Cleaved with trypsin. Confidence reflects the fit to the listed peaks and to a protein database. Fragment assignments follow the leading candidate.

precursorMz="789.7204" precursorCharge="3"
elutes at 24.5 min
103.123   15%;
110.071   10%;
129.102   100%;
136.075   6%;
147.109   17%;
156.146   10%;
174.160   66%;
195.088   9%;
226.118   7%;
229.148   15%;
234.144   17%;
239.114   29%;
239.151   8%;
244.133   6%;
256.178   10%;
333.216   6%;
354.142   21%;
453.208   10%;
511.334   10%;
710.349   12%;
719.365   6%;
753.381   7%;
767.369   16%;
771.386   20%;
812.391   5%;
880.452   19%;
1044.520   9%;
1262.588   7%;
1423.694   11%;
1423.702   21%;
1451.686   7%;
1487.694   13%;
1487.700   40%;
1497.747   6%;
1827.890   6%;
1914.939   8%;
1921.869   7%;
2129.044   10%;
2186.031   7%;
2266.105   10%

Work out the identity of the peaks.
  234.14 y2 +SK
  333.22 y3 +V
  1044.52 y10
  1262.59 y12 +AM(+15.99)
  1487.70 y14 +PQ
  1827.89 y18
  1914.94 y19 +S
  2129.04 y21 +DV
  2266.11 y22 +H
  239.11 b2 +TH
  354.14 b3 +D
  453.21 b4 +V
  710.35 b7 +SGL
  767.37 b8 +G
  880.45 b9 +L
  1921.87 b19
  129.10 y1-H2O
  1423.70 y14-CH4SO
  110.07 Imm-H

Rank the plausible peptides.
{"THDVSGLGLPQAM(+15.99)GHEMSGIVSK": "90%", "THDVSGLGLPQAMGHEM(+15.99)SGIVSK": "5%"}